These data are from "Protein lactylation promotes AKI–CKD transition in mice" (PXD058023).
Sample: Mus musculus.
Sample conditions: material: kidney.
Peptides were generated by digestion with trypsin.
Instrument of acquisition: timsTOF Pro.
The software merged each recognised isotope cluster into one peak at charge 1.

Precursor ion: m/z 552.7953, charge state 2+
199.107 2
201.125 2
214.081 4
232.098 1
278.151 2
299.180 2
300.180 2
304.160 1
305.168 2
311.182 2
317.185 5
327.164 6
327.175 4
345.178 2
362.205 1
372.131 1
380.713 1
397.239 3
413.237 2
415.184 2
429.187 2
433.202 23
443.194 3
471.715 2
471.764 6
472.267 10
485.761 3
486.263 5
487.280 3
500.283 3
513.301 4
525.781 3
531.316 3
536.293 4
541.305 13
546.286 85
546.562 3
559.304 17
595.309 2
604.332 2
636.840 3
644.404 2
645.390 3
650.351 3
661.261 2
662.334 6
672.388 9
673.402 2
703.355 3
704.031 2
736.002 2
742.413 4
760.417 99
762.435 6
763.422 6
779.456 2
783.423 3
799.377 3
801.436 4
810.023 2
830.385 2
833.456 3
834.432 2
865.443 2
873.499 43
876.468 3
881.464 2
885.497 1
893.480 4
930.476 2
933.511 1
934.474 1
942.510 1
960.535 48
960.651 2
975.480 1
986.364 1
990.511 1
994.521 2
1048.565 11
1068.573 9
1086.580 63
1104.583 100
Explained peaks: 1104.583 is prec; 760.417 is y5; 546.286 is y4; 960.535 is y7; 873.499 is y6; 433.202 is y3; 559.304 is b5; 672.388 is b6; 471.764 is y7-H2O^2; 327.164 is b4-H2O; 742.413 is y5-H2O; 214.081 is b3-H2O; 801.436 is b7; 531.316 is a5; 783.423 is b7-H2O; 345.178 is b4; 930.476 is b8; 380.713 is y5^2; 942.510 is y7-H2O; 304.160 is y2
Rank 1: GSSLK[+86.0368]IEER, probability 0.90
Modifications: hydroxyisobutyrylation on K5 | Monoisotopic mass: 1103.5823 Da | Share of listed intensity explained: 64% | Backbone bonds with an ion: 7 of 8 | Protein: Caldesmon 1 (Cald1, E9QA15) | Measured neutral mass: 1103.576 Da | Residues whose order the peaks leave open: G1-S2